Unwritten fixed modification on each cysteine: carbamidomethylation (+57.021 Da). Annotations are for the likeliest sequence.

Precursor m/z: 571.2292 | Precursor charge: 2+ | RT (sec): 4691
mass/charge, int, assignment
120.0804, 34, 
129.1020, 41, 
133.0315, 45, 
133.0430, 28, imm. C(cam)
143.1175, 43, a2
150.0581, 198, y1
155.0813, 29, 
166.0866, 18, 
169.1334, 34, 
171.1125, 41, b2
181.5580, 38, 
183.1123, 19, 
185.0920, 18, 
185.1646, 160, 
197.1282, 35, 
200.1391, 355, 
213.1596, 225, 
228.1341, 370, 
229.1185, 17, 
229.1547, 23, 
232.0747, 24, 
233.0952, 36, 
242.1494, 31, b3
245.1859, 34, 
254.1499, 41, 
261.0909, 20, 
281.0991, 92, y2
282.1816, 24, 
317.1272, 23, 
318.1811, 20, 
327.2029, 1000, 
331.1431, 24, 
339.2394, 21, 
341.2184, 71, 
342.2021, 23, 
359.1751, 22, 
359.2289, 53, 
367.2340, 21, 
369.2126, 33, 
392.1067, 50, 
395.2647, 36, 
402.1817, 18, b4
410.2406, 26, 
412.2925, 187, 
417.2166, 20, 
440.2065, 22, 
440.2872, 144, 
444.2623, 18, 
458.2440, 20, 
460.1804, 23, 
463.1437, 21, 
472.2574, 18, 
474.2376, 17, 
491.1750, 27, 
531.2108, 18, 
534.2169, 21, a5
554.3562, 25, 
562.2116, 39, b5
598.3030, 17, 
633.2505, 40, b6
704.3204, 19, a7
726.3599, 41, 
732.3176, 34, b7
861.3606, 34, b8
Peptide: GLACCAVEMM, highly likely
Modifications: only the fixed ones
Precursor error: +0.2 ppm
Intensity explained: 15%
Bond coverage: 8 of 9
Protein match: NADH dehydrogenase [ubiquinone] iron-sulfur protein 7, mitochondrial (NDUFS7, O75251)
Position in protein: 85-94
Species: Homo sapiens
Order not shown by the fragments: G1-L2

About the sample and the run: The sample analysed here came from Homo sapiens. Proteins were cut into peptides with chymotrypsin. Fragment spectra were generated by HCD and measured on Orbitrap Eclipse.